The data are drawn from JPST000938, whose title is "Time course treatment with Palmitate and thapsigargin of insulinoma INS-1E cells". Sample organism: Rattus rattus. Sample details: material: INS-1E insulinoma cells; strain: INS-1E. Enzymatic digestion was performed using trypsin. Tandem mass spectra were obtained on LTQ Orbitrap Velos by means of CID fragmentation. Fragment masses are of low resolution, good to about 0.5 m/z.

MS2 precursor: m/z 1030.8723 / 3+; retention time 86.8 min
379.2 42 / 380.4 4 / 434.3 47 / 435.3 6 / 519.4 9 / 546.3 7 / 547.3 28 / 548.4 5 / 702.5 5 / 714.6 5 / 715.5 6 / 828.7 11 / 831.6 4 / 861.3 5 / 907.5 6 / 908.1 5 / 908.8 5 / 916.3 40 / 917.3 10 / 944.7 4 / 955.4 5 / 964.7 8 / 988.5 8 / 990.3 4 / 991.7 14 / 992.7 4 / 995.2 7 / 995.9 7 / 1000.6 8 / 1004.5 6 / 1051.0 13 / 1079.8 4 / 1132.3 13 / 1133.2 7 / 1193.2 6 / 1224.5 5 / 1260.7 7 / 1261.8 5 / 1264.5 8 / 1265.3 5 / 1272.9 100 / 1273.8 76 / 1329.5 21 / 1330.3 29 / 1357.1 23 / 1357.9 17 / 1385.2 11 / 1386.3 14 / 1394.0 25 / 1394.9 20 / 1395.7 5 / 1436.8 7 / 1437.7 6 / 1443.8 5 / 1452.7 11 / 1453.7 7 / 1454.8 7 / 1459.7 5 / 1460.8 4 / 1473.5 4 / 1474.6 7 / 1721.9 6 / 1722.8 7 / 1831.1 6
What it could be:
1. [iTRAQ8plex]-EIPALYPGDQLLGYC[Carbamidomethyl]SLFRVDGFR	probable, 90%
Modified residues: an iTRAQ 8-plex tag on the N-terminus and carbamidomethylation on C15 | Monoisotopic mass: 3089.5951 Da | Backbone bonds with an ion: 8 of 23 | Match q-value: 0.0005 | Observed mass: 3089.595 Da | Residues the ladder does not order: P3-A4, P7-D9, Q10-D21, F23-R24
Fragment annotation:
379.2 42 y3 / 380.4 4 y3 isotope / 434.3 47 b1 / 435.3 6 b1 isotope / 519.4 9 a2 / 546.3 7 none / 547.3 28 b2 / 548.4 5 b2 isotope / 702.5 5 none / 714.6 5 none / 715.5 6 b4 / 828.7 11 b5 / 831.6 4 none / 861.3 5 none / 907.5 6 none / 908.1 5 none / 908.8 5 none / 916.3 40 y15++ / 917.3 10 none / 944.7 4 none / 955.4 5 none / 964.7 8 none / 988.5 8 none / 990.3 4 none / 991.7 14 b6 / 992.7 4 b6 isotope / 995.2 7 none / 995.9 7 none / 1000.6 8 none / 1004.5 6 none / 1051.0 13 y18++ / 1079.8 4 none / 1132.3 13 y19++ / 1133.2 7 none / 1193.2 6 none / 1224.5 5 none / 1260.7 7 b9 / 1261.8 5 b9 isotope / 1264.5 8 none / 1265.3 5 none / 1272.9 100 y22++ / 1273.8 76 none / 1329.5 21 y23++ / 1330.3 29 none / 1357.1 23 b21++ / 1357.9 17 none / 1385.2 11 b22++ / 1386.3 14 none / 1394.0 25 none / 1394.9 20 none / 1395.7 5 none / 1436.8 7 none / 1437.7 6 none / 1443.8 5 none / 1452.7 11 none / 1453.7 7 none / 1454.8 7 none / 1459.7 5 y12-NH3 / 1460.8 4 y12-NH3 isotope / 1473.5 4 none / 1474.6 7 none / 1721.9 6 none / 1722.8 7 none / 1831.1 6 y15